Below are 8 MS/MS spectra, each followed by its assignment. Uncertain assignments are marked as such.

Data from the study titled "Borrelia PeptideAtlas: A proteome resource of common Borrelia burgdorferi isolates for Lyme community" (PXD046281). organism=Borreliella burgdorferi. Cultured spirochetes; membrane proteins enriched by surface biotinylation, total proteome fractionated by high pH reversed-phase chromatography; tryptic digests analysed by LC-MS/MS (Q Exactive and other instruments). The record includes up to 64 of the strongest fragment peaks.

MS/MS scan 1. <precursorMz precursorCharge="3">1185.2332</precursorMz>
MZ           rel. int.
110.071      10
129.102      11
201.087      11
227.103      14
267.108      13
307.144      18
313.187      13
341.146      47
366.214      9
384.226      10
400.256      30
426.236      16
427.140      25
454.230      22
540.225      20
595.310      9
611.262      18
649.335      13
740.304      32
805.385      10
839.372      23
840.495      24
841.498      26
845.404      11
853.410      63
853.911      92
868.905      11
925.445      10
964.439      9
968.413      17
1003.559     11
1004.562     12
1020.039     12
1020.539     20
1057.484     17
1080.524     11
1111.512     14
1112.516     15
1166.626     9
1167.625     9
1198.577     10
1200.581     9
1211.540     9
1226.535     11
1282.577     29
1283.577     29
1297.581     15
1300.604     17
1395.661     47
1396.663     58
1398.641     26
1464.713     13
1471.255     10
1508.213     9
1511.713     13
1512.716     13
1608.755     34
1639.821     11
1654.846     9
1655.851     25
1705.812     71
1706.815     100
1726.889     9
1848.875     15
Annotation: [(307.14, "y2 +C[Carbamidomethyl]K"), (649.34, "y5 +KDV"), (964.44, "y8 +AED"), (1111.51, "y9 +F"), (1226.54, "y10 +D"), (1297.58, "y11 +A"), (1511.71, "y13 +LT"), (1608.76, "y14 +P"), (1705.81, "y15 +P"), (853.41, "y15++"), (267.11, "b2 +[Acetyl]-SH"), (427.14, "b3 +C[Carbamidomethyl]"), (540.23, "b4 +I"), (611.26, "b5 +A"), (740.30, "b6 +E"), (839.37, "b7 +V"), (968.41, "b8 +E"), (1211.54, "b10 +KD"), (1282.58, "b11 +A"), (1395.66, "b12 +I"), (1848.88, "b16"), (129.10, "y1-H2O"), (1508.21, "b27-H2O++"), (201.09, "int. AE"), (227.10, "int. PE"), (341.15, "int. PEN"), (454.23, "int. IPEN"), (595.31, "int. PPLTAD"), (110.07, "imm(H)"), (853.91, "y15++ isotope"), (1112.52, "y9 isotope"), (1283.58, "b11 isotope"), (1396.66, "b12 isotope"), (1512.72, "y13 isotope"), (1706.82, "y15 isotope")]
First choice: [Acetyl]-SHC[Carbamidomethyl]IAEVEKDAIPENLPPLTADFAEDKDVC[Carbamidomethyl]K
Est. probability: 0.99
Order not fixed by the main ion series: S1-H2, K9-D10, P13-L16, L19-T20, A24-D26, K27-V29, C30-K31

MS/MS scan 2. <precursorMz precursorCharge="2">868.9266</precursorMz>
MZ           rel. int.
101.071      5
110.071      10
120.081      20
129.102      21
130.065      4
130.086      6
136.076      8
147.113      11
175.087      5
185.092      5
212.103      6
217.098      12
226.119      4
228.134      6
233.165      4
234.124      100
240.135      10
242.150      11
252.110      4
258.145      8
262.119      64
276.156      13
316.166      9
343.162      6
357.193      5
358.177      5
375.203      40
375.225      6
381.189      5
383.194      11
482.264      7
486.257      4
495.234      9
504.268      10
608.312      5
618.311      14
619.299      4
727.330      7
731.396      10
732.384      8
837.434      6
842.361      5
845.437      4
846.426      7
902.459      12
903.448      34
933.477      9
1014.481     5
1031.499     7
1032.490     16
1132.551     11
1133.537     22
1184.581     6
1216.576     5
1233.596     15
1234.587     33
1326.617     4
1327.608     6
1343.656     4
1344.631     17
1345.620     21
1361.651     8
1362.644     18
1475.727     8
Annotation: [(147.11, "y1 +K"), (276.16, "y2 +E"), (375.23, "y3 +V"), (504.27, "y4 +E"), (618.31, "y5 +N"), (731.40, "y6 +L"), (846.43, "y7 +N[Deamidated]"), (903.45, "y8 +G"), (1032.49, "y9 +E"), (1133.54, "y10 +T"), (1234.59, "y11 +T"), (1475.73, "y13 +IQ"), (262.12, "b2 +NF"), (375.20, "b3 +I"), (129.10, "y1-H2O"), (130.09, "y1-NH3"), (258.15, "y2-H2O"), (486.26, "y4-H2O"), (1014.48, "y9-H2O"), (357.19, "b3-H2O"), (358.18, "b3-NH3"), (234.12, "a2"), (228.13, "int. LN"), (242.15, "int. IQ"), (343.16, "int. N[Deamidated]LN"), (101.07, "imm(Q)"), (120.08, "imm(F)")]
First choice: NFIQTTEGN[Deamidated]LNEVEK
Est. probability: 0.85
Other candidates: NFIQTTEGNLN[Deamidated]EVEK (0.05)
Same sequence; the site is what is uncertain.
Order not fixed by the main ion series: N1-F2

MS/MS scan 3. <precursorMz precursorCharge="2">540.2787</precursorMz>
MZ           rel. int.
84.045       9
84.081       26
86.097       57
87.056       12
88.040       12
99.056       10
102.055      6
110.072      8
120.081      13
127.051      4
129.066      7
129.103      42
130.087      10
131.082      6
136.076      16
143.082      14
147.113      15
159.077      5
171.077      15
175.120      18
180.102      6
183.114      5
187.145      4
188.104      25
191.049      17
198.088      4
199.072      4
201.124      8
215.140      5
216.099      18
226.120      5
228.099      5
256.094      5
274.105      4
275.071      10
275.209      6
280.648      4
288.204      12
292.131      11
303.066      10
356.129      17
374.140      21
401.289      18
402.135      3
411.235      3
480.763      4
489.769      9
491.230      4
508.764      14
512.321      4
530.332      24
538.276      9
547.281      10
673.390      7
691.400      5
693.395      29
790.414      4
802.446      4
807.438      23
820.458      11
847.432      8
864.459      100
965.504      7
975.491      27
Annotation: none
First choice: unknown

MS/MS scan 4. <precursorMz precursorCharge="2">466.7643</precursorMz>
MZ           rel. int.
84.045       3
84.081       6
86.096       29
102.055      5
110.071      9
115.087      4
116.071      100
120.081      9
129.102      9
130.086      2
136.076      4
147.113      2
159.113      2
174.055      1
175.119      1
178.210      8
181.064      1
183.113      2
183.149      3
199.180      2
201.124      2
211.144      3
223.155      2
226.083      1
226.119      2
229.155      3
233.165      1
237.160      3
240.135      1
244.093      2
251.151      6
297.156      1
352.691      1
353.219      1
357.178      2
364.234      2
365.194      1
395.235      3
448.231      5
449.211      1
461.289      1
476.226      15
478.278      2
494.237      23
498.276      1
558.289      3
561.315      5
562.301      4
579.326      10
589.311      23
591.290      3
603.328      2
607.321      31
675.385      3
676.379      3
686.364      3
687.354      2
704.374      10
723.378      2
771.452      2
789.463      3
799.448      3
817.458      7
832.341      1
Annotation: none
First choice: unknown

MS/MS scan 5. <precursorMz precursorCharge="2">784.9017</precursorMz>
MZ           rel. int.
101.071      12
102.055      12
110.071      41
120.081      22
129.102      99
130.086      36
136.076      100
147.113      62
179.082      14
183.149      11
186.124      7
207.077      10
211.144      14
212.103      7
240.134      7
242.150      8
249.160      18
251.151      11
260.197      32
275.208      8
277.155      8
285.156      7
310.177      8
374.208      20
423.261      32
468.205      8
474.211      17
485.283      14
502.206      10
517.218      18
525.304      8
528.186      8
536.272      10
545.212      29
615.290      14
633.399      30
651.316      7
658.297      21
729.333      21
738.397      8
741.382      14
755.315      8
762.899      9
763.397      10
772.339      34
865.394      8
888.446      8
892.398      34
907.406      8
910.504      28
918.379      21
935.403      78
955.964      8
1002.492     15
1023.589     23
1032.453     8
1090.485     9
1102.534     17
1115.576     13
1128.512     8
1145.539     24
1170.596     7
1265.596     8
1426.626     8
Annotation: [(147.11, "y1 +K"), (260.20, "y2 +I"), (423.26, "y3 +Y"), (633.40, "y5 +PI"), (910.50, "y7 +NY"), (1023.59, "y8 +I"), (545.21, "b4"), (658.30, "b5 +I"), (772.34, "b6 +N"), (935.40, "b7 +Y"), (468.21, "b7++"), (1032.45, "b8 +P"), (1145.54, "b9 +I"), (129.10, "y1-H2O"), (130.09, "y1-NH3"), (528.19, "b4-NH3"), (755.32, "b6-NH3"), (918.38, "b7-NH3"), (1128.51, "b9-NH3"), (907.41, "a7"), (183.15, "int. PI-CO"), (211.14, "int. PI"), (249.16, "int. IY-CO"), (251.15, "int. HI"), (277.16, "int. IY"), (374.21, "int. YPI"), (110.07, "imm(H)"), (136.08, "imm(Y)")]
First choice: [Acetyl]-YSN[Deamidated]HINYPIYIK selected as M+1
Est. probability: 0.90
Order not fixed by the main ion series: Y1-H4

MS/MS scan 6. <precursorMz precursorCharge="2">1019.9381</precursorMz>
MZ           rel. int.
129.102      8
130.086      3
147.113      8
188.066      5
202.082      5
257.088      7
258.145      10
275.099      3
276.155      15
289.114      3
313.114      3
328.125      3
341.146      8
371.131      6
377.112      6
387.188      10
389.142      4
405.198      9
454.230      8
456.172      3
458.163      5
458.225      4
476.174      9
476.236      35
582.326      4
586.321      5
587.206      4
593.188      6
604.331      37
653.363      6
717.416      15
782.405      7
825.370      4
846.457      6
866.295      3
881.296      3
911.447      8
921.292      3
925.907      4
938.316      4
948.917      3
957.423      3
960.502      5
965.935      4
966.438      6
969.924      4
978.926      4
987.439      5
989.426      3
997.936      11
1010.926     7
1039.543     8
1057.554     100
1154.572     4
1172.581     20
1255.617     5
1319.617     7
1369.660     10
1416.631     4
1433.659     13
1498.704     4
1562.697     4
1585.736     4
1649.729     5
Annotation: none
First choice: not identified

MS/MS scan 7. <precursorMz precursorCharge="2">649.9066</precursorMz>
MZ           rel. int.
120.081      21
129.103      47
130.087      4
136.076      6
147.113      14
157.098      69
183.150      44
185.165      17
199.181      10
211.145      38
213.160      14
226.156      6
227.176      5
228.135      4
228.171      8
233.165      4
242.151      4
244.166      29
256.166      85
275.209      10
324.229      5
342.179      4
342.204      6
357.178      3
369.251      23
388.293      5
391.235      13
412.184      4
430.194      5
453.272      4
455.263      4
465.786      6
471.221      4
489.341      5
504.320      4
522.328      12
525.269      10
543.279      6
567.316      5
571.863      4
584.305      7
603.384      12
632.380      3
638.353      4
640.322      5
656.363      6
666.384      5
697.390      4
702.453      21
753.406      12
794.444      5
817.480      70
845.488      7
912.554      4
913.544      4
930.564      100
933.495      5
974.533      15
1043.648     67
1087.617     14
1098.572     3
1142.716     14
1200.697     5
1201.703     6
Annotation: [(147.11, "y1 +K"), (275.21, "y2 +K"), (388.29, "y3 +L"), (489.34, "y4 +T"), (603.38, "y5 +N"), (702.45, "y6 +V"), (817.48, "y7 +D"), (930.56, "y8 +L"), (465.79, "y8++"), (1043.65, "y9 +I"), (522.33, "y9++"), (1142.72, "y10 +V"), (571.86, "y10++"), (129.10, "y1-H2O"), (130.09, "y1-NH3"), (912.55, "y8-H2O"), (913.54, "y8-NH3"), (227.18, "a2"), (342.20, "int. ILD"), (430.19, "int. DVNT")]
First choice: [Acetyl]-LVILDVNTLKK selected as M+1
Est. probability: 0.90
Order not fixed by the main ion series: none

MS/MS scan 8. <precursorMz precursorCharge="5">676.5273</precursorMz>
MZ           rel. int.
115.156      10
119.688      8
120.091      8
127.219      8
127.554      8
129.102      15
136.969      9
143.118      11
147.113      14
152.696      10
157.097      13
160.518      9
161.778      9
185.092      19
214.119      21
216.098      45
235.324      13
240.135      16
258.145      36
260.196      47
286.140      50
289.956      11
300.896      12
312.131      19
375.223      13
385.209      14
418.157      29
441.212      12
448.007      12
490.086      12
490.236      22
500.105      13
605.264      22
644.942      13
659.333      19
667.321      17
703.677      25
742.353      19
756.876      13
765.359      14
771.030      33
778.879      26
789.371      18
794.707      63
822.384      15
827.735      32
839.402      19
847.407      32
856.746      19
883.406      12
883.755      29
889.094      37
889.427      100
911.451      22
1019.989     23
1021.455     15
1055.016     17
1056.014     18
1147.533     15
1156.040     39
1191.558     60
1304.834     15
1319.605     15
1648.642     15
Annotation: none
First choice: unassigned